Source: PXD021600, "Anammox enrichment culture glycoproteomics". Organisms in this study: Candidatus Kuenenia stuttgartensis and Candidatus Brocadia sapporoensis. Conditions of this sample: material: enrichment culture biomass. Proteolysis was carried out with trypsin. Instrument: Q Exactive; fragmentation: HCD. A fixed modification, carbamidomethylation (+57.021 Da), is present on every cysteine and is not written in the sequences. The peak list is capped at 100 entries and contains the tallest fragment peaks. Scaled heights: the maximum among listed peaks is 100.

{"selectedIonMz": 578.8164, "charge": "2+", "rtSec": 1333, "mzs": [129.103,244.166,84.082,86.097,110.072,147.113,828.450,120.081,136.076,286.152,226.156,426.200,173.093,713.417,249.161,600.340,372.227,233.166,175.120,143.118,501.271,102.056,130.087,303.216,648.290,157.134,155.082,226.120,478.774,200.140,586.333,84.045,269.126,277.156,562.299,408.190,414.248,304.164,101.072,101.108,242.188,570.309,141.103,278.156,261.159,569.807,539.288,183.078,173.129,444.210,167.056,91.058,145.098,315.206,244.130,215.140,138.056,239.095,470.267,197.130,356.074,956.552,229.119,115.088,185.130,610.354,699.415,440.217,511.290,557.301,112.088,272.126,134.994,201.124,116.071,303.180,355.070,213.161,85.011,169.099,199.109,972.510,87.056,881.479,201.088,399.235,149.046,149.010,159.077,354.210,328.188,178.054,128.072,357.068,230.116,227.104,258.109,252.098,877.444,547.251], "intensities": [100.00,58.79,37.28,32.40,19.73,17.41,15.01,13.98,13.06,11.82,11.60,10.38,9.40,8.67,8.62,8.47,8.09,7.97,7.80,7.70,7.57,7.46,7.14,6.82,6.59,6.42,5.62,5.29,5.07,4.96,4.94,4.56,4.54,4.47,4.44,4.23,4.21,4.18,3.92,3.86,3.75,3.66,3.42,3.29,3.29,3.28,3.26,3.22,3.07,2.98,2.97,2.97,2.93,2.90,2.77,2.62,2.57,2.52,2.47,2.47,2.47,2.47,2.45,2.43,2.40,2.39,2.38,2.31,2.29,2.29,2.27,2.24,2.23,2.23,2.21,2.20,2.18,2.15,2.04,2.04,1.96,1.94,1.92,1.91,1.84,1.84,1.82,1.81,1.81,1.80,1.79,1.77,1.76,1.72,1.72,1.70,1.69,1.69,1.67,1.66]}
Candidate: EAKDLVEGAPK 99%
Modified residues: none
Calculated monoisotopic mass: 1155.6136 Da
Precursor mass error: +4.1 ppm
Bond coverage: 9 of 10
Stretches of unproven order: E1-A2
Peak identities: y1 (147.113) | y2 (244.166) | y3 (315.206) | y4 (372.227) | y5 (501.271) | y6 (600.340) | y7 (713.417) | y8 (828.450) | y9 (956.552) | y9++ (478.774) | b2 (201.088) | b4 (444.210) | b5 (557.301) | y1-H2O (129.103) | y1-NH3 (130.087) | y2-H2O (226.156) | y9-NH3++ (470.267) | b2-H2O (183.078) | b4-H2O (426.200) | b5-H2O (539.288) | a1 (102.056) | a2 (173.093) | precursor-H2O++ (569.807) | precursor-NH3++ (570.309) | internal-GAP (226.120) | internal-EGA (258.109) | internal-DLV (328.188) | imm E-H2O (84.045) | imm K-NH3 (84.082) | imm L/I (86.097) | imm K (101.108)